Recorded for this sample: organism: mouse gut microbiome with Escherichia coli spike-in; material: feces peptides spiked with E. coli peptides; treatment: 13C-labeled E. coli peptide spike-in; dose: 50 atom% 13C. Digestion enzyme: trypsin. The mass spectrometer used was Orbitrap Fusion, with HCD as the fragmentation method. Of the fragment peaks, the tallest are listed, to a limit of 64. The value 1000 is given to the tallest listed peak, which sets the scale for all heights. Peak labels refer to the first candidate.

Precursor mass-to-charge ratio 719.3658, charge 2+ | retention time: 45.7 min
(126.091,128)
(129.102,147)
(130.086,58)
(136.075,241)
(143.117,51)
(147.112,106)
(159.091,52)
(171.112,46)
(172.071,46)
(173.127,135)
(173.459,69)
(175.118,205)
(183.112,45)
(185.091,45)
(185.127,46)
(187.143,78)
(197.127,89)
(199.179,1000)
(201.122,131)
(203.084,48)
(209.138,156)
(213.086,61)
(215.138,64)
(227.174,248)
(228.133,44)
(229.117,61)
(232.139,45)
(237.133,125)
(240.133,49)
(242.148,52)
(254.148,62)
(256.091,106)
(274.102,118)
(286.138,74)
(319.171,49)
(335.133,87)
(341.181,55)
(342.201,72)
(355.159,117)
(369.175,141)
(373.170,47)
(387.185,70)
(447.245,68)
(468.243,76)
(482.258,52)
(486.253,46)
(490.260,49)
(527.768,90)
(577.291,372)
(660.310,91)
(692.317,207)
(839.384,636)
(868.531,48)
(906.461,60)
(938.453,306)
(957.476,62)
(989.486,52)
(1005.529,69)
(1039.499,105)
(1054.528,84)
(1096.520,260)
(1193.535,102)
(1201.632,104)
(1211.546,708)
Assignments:
175.12,y1 +R
490.26,y4 +SVE
577.29,y5 +S
692.32,y6 +D
839.38,y7 +F
938.45,y8 +V
1039.50,y9 +T
1096.52,y10 +G
1211.55,y11 +D
227.17,b2 +LI
342.20,b3 +D
1193.54,y11-H2O
482.26,b5-H2O
199.18,a2
173.13,TV-CO internal
183.11,TV-H2O internal
201.12,TV internal
229.12,ID internal
256.09,DGT-H2O internal
274.10,DGT internal
286.14,IDG internal
373.17,DGTV internal
387.19,IDGT internal
Peptide call: LIDGTVFDSSVER (prob. 99%)
Calculated mass: 1436.7147 Da; Matched intensity: 61%